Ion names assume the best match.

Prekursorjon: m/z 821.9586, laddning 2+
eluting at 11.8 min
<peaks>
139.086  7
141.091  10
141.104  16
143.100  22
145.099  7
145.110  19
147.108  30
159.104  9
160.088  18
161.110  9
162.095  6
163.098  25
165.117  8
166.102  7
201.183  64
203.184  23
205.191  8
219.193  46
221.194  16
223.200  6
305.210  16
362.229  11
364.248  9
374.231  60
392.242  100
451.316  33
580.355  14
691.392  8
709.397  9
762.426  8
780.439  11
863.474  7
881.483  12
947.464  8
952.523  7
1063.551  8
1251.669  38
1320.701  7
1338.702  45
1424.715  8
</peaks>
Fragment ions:
ion	m/z
y1	451.316
y2	580.355
y3	709.397
y4	780.439
y5	881.483
y6	952.523
y9	1251.669
b1	392.242
b4	691.392
b5	762.426
b6	863.474
b8	1063.551
a1	364.248
cleaved tag	305.210
Match: [iTRAQ8plex]-SPTTATAEEK[iTRAQ8plex] (very strong)
PTMs: an iTRAQ 8-plex tag on the N-terminus and an iTRAQ 8-plex tag on K10; Elemental formula: C56[13C]14H119N17[15N]2O25; Precursor error: -0.5 ppm; Backbone bonds with an ion: 7 of 9

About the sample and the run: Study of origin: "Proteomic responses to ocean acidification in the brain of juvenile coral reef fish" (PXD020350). The biological material was derived from Acanthochromis polyacanthus. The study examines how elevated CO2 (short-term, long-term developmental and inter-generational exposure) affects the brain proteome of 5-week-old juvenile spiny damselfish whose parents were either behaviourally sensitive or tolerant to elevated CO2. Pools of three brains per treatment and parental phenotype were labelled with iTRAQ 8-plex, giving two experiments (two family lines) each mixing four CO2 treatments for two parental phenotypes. Recorded for this sample: material: whole brain; time: juvenile, 5 weeks old; extract: protein, tryptic peptides, SCX fractionated; mixed channels: control and elevated CO2 (short-term, long-term, inter-generational) for sensitive and tolerant parental phenotypes. Protease used: trypsin. The mass spectrometer used for acquisition was Q Exactive HF.